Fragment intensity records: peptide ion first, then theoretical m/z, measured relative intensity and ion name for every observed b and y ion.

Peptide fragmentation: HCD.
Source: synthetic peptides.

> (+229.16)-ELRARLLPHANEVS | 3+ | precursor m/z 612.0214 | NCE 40
106.050 22 y1
205.118 13 y2
314.703 9 b3^2
359.213 65 b1
428.272 26 b5^2
472.297 9 b2
484.814 26 b6^2
541.356 48 b7^2
589.882 57 b8^2
628.398 9 b3
658.412 100 b9^2
693.930 30 b10^2
738.426 17 y13^2
750.952 57 b11^2
815.473 39 b12^2

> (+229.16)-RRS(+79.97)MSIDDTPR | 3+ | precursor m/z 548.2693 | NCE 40
175.119 84 y1
271.690 41 b2^2
272.172 28 y2
373.219 100 y3
386.271 11 b1
488.246 46 y4
603.273 24 y5
716.357 13 y6
803.389 11 y7
934.430 14 y8

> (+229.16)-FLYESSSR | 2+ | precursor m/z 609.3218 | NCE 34
175.119 85 y1
262.151 14 y2
349.183 10 y3
377.239 82 b1
436.215 100 y4
490.323 73 b2
565.258 17 y5
653.386 61 b3
728.321 43 y6
782.429 79 b4
841.405 57 y7
869.461 32 b5
956.493 18 b6
1043.525 18 b7

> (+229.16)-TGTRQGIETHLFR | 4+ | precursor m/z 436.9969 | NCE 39
175.119 47 y1
286.669 33 y4^2
322.187 53 y2
323.198 22 b4^2
331.218 6 b1
337.193 9 y5^2
387.227 7 b5^2
388.239 8 b2
415.738 44 b6^2
435.271 100 y3
437.572 2 b10^3
472.280 24 b7^2
489.287 6 b3
536.801 61 b8^2
572.330 22 y4
587.325 17 b9^2
645.388 2 b4
655.854 2 b10^2
673.378 7 y5
707.881 2 y12^2
802.421 4 y6
830.468 2 b6
972.526 1 y8
1072.595 1 b8

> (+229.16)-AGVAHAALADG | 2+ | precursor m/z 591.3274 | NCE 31
191.066 1 y2
262.103 2 y3
333.200 28 b5^2
368.719 49 b6^2
375.187 1 y4
404.237 100 b7^2
457.297 2 b3
460.779 33 b8^2
496.298 12 b9^2
528.334 9 b4
553.811 15 b10^2
665.393 5 b5
736.430 3 b6
807.467 2 b7

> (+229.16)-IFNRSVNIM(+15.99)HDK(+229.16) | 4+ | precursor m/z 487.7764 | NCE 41
314.684 19 y3^2
343.254 12 b1
376.276 54 y1
380.737 7 b4^2
424.253 8 b5^2
473.787 13 b6^2
490.323 7 b2
491.303 57 y2
530.809 100 b7^2
587.351 21 b8^2
604.366 3 b3
628.362 23 y3
660.868 2 b9^2
946.567 1 b6
1060.610 8 b7
1101.592 1 y7

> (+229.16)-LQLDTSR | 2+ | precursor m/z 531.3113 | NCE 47
175.119 88 y1
262.151 15 y2
296.158 1 y5^2
343.254 52 b1
363.199 100 y3
471.313 62 b2
478.226 8 y4
584.397 11 b3
591.310 5 y5
699.424 36 b4
719.368 7 y6
800.472 3 b5

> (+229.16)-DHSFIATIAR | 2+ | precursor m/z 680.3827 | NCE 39
175.119 100 y1
246.156 16 y2
345.197 100 b1
359.240 9 y3
415.224 17 b5^2
450.742 4 b6^2
460.288 9 y4
482.256 41 b2
531.325 9 y5
569.288 60 b3
644.409 7 y6
716.357 47 b4
791.477 10 y7
829.441 18 b5
878.509 16 y8
900.478 11 b6
1001.525 4 b7
1015.568 40 y9

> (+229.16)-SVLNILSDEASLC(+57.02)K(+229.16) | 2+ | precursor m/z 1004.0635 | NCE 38
317.202 89 b1
376.276 51 y1
416.271 95 b2
529.355 59 b3
536.306 50 y2
643.398 100 b4
649.390 18 y3
736.422 25 y4
756.482 42 b5
807.460 17 y5
869.566 20 b6
936.502 19 y6
956.598 5 b7
1051.529 9 y7
1071.625 13 b8
1138.561 23 y8
1200.667 7 b9
1251.645 19 y9
1271.704 4 b10
1358.736 4 b11
1364.729 5 y10
1478.772 6 y11
1591.856 3 y12

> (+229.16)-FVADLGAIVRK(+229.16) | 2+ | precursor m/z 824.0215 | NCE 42
376.276 52 y1
377.239 100 b1
408.287 1 y5^2
436.798 1 y6^2
476.307 37 b2
493.340 23 y7^2
532.377 6 y2
547.344 16 b3
550.853 1 y8^2
631.445 5 y3
635.906 2 y10^2
636.387 3 b10^2
662.371 61 b4
744.529 3 y4
775.455 8 b5
832.477 15 b6
872.588 12 y6
903.514 19 b7
985.672 58 y7
1016.598 7 b8
1100.699 8 y8
1115.666 5 b9
1171.736 14 y9
1270.804 13 y10

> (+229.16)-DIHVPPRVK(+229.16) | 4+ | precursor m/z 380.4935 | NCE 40
275.855 1 y5^3
298.174 13 b3^2
316.226 6 y3^2
345.197 90 b1
354.564 2 y7^3
364.753 24 y4^2
376.276 15 y1
413.279 100 y5^2
458.281 62 b2
462.813 19 y6^2
475.344 11 y2
531.343 1 y7^2
595.340 13 b3
728.498 2 y4